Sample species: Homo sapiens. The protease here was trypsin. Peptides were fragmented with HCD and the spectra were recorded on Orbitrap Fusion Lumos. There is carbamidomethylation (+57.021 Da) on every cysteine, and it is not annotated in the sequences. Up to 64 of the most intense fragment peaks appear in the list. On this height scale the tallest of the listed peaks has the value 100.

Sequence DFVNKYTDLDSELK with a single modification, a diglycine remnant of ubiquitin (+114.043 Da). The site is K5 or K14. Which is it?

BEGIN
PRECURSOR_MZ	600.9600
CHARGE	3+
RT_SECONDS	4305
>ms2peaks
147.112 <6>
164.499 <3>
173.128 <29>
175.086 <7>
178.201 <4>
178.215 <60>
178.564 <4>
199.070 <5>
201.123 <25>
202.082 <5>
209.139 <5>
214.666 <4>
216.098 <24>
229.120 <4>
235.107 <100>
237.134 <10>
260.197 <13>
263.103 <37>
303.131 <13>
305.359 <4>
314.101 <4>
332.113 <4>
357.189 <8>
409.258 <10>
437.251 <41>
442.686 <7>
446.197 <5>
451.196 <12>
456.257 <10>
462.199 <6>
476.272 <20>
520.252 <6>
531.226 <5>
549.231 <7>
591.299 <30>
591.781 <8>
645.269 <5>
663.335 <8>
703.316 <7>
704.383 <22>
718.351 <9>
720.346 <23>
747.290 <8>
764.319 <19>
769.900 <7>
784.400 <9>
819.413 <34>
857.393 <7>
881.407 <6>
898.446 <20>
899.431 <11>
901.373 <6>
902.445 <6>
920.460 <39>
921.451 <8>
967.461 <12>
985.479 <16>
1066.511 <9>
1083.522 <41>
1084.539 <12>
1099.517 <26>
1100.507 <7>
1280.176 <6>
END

The modification is on K5: DFVNK[GG]YTDLDSELK. A modification at K5 accounts for y7 at 819.413, y8 at 920.460 and y9 at 1083.522, whereas one at K14 does not.

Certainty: confident, 99%
Identified fragments: 147.112: y1, 201.123: int. DL-CO, 229.120: int. DL, 235.107: a2, 260.197: y2, 263.103: b2, 357.189: int. NK[GG], 456.257: int. VNK[GG], 476.272: y4, 520.252: int. NK[GG]Y, 591.299: y5, 663.335: y10++, 704.383: y6, 718.351: b5, 720.346: y11++, 819.413: y7, 881.407: b6, 902.445: y8-H2O, 920.460: y8, 1083.522: y9